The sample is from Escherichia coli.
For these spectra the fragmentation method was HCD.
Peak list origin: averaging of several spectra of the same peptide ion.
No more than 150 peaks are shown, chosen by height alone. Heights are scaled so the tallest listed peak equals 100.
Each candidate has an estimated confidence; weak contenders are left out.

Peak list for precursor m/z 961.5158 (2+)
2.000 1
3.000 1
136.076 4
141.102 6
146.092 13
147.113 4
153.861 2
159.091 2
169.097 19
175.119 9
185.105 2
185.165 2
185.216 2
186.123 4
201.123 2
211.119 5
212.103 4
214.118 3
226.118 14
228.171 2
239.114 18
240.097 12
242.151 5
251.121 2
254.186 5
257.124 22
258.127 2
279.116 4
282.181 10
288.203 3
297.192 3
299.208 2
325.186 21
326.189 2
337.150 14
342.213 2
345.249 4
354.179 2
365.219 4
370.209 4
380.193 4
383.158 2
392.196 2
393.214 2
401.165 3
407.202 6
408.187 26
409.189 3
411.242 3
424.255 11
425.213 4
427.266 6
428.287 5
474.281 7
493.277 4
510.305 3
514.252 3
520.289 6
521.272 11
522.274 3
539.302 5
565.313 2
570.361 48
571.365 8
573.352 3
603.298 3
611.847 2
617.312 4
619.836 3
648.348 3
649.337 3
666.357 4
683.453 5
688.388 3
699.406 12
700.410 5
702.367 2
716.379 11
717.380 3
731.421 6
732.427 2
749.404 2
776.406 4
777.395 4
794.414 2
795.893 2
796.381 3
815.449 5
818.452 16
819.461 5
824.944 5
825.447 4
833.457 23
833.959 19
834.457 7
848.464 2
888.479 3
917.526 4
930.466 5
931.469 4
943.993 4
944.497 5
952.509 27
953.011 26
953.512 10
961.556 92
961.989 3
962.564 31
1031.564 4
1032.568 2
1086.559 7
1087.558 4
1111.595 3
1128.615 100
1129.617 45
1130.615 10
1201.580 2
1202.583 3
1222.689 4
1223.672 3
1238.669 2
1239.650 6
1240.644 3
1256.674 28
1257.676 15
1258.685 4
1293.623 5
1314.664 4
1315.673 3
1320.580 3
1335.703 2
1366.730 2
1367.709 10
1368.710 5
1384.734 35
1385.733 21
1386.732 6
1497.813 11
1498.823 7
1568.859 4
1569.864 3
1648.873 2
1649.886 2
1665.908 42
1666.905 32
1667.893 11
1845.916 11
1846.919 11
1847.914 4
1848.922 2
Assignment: QQPAIQQPNVSGTVWIR 0.99
Mods: none
Molecular formula: C85H136N26O25
Calculated mass: 1921.0170 Da
Matched intensity: 65%
Bond coverage: 14 of 16
Protein match: Uncharacterized lipoprotein YbaY (ybaY, P77717)
Location: 41-57
Species: Escherichia coli
Stretches of unproven order: G12-T13
Assignments:
141.102: internal-PA-CO
159.091: Imm-W
169.097: internal-PA
175.119: y(1)
186.123: internal-NV-CO
201.123: internal-TV
212.103: internal-PN
214.118: internal-NV
226.118: internal-QP
239.114: b(2)-H2O
240.097: b(2)-NH3
242.151: internal-IQ
257.124: b(2)
258.127: b(2) M+1
282.181: internal-PAI
288.203: y(2)
337.150: b(3)-NH3
354.179: b(3)
370.209: internal-IQQ
407.202: b(4)-H2O
408.187: b(4)-NH3
409.189: b(4)-NH3 M+1
425.213: b(4)
474.281: y(3)
520.289: b(5)-H2O
521.272: b(5)-NH3
522.274: b(5)-NH3 M+1
573.352: y(4)
619.836: y(11)-H2O++
648.348: b(6)-H2O
649.337: b(6)-NH3
666.357: b(6)
731.421: y(6)
732.427: y(6) M+1
749.404: y(13)++
776.406: b(7)-H2O
777.395: b(7)-NH3
794.414: b(7)
818.452: y(7)
819.461: y(7) M+1
824.944: y(15)-NH3++
825.447: y(15)-NH3++ M+1
833.457: y(15)++
833.959: y(15)++ M+1
834.457: y(15)++ M+2
888.479: y(16)-H2O++
917.526: y(8)
952.509: prec-H2O++
953.011: prec-H2O++ M+1
953.512: prec-H2O++ M+2
1031.564: y(9)
1032.568: y(9) M+1
1086.559: b(10)-H2O
1087.558: b(10)-H2O M+1
1111.595: y(10)-NH3
1128.615: y(10)
1129.617: y(10) M+1
1130.615: y(10) M+2
1238.669: y(11)-H2O
1239.650: y(11)-NH3
1240.644: y(11)-NH3 M+1
1256.674: y(11)
1257.676: y(11) M+1
1258.685: y(11) M+2
1366.730: y(12)-H2O
1367.709: y(12)-NH3
1368.710: y(12)-NH3 M+1
1384.734: y(12)
1385.733: y(12) M+1
1386.732: y(12) M+2
1497.813: y(13)
1498.823: y(13) M+1
1568.859: y(14)
1569.864: y(14) M+1
1648.873: y(15)-NH3
1649.886: y(15)-NH3 M+1
1665.908: y(15)
1666.905: y(15) M+1
1667.893: y(15) M+2